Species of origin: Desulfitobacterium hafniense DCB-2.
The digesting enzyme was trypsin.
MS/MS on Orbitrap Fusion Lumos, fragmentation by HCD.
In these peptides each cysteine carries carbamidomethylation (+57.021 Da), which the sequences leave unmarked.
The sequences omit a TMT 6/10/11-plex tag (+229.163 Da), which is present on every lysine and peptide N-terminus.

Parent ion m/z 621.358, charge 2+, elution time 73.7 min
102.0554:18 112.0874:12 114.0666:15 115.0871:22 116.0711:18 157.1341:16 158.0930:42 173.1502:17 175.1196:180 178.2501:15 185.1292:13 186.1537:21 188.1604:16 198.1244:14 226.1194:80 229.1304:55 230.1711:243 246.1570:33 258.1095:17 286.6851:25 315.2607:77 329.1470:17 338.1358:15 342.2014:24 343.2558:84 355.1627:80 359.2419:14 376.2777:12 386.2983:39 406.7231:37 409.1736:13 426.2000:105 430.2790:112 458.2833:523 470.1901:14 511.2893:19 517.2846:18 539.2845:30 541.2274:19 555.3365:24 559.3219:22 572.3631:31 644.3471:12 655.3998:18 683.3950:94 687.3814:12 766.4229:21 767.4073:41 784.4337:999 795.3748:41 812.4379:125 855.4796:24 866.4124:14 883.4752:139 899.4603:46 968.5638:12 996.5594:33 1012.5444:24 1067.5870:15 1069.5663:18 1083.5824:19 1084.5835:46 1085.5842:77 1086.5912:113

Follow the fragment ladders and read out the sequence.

The precursor sits at m/z 621.358 with charge 2+, so the neutral mass is 1240.701 Da.

Series: y; read from: C-terminus; start: water plus a proton (19.018):
y1 175.1196: +156.1018 = R
y2 246.1570: +71.0374 = A
y3 359.2419: +113.0849 = L/I
y4 430.2790: +71.0371 = A
y5 559.3219: +129.0429 = E
y6 687.3814: +128.0595 = Q
y7 784.4337: +97.0523 = P
y8 899.4603: +115.0266 = D
From the last y ion to the intact peptide (MH+): 342.25 = L/I with the terminal +229.16

Starting from a proton (1.007), the b series reads from the N-terminus:
b1 343.2558: +342.2485 = L/I with the terminal +229.16
b2 458.2833: +115.0275 = D
b3 555.3365: +97.0532 = P
b4 683.3950: +128.0585 = Q
b5 812.4379: +129.0429 = E
b6 883.4752: +71.0373 = A
b7 996.5594: +113.0842 = L/I
Remainder from the last b ion to MH+ minus water: 227.14 = a gap (could be A + R, or L/I + N, or Q + V, in either order)

Matched peptide: LDPQEAIAR. Calculated mass: 1240.698 Da. Telling L from I takes more than these masses.

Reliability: 0.99
Annotated peaks: E immonium 102.0554; R-NH3 immonium 112.0874; AI-CO internal 157.1341; y1-NH3 158.0930; y1 175.1196; AI internal 185.1292; PQ-CO internal 198.1244; PQ internal 226.1194; y2-NH3 229.1304; intact tag 230.1711; y2 246.1570; QE internal 258.1095; a1 315.2607; QEA internal 329.1470; b1 343.2558; PQE internal 355.1627; y3 359.2419; PQEA internal 426.2000; y4 430.2790; b2 458.2833; DPQE internal 470.1901; PQEAI internal 539.2845; b3 555.3365; y5 559.3219; a4 655.3998; b4 683.3950; y6 687.3814; y7-H2O 766.4229; y7-NH3 767.4073; y7 784.4337; b5 812.4379; a6 855.4796; b6 883.4752; y8 899.4603; a7 968.5638; b7 996.5594